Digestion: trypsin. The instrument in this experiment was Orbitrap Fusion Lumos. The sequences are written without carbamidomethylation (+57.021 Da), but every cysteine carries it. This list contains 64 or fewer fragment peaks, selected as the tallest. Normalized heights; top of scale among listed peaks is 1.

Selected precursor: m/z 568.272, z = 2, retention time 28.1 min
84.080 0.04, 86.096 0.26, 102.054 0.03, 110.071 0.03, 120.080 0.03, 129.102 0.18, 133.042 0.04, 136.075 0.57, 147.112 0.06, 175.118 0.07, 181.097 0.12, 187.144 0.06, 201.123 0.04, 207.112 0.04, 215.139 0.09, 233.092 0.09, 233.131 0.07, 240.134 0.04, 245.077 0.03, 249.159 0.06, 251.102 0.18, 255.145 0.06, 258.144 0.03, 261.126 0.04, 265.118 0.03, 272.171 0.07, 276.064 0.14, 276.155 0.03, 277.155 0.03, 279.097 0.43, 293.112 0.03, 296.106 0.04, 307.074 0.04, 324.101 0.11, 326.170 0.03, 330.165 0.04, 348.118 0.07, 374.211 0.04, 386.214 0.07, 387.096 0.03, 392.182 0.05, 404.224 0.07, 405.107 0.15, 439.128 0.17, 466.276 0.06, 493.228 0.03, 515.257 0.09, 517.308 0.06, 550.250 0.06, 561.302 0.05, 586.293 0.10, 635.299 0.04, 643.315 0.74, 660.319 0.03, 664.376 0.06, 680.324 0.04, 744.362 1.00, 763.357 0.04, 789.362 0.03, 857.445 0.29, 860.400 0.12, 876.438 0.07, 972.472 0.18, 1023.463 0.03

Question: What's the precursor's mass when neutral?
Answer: 1134.529 Da. Working: subtract the proton mass 1.00728 from the m/z, then multiply by 2.

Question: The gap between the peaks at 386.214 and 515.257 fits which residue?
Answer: Observed 129.043, residue mass 129.043, matched to glutamate (E).

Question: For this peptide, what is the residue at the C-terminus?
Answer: Residue: arginine (R).

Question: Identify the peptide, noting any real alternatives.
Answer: {"YDITGAENPR": 0.99}

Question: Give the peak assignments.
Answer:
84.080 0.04 ?, 86.096 0.26 imm. L/I, 102.054 0.03 imm. E, 110.071 0.03 ?, 120.080 0.03 ?, 129.102 0.18 ?, 133.042 0.04 ?, 136.075 0.57 imm. Y, 147.112 0.06 ?, 175.118 0.07 y1, 181.097 0.12 ?, 187.144 0.06 IT-CO internal, 201.123 0.04 ?, 207.112 0.04 ?, 215.139 0.09 IT internal, 233.092 0.09 ?, 233.131 0.07 ?, 240.134 0.04 ?, 245.077 0.03 ?, 249.159 0.06 ?, 251.102 0.18 a2, 255.145 0.06 y2-NH3, 258.144 0.03 ?, 261.126 0.04 ?, 265.118 0.03 ?, 272.171 0.07 y2, 276.064 0.14 ?, 276.155 0.03 ?, 277.155 0.03 ?, 279.097 0.43 b2, 293.112 0.03 ?, 296.106 0.04 ?, 307.074 0.04 ?, 324.101 0.11 ?, 326.170 0.03 ?, 330.165 0.04 DIT internal, 348.118 0.07 ?, 374.211 0.04 ?, 386.214 0.07 y3, 387.096 0.03 ?, 392.182 0.05 b3, 404.224 0.07 ?, 405.107 0.15 ?, 439.128 0.17 ?, 466.276 0.06 ?, 493.228 0.03 b4, 515.257 0.09 y4, 517.308 0.06 ?, 550.250 0.06 b5, 561.302 0.05 ?, 586.293 0.10 y5, 635.299 0.04 ?, 643.315 0.74 y6, 660.319 0.03 ?, 664.376 0.06 ?, 680.324 0.04 ?, 744.362 1.00 y7, 763.357 0.04 ?, 789.362 0.03 ?, 857.445 0.29 y8, 860.400 0.12 ?, 876.438 0.07 ?, 972.472 0.18 y9, 1023.463 0.03 ?
Likely co-fragmented peptide: M[+15.9949]LLQTNTDGK (2+), giving 147.112 (y1); 261.126 (b2); 374.211 (b3); 635.299 (y6); 763.357 (y7); 876.438 (y8)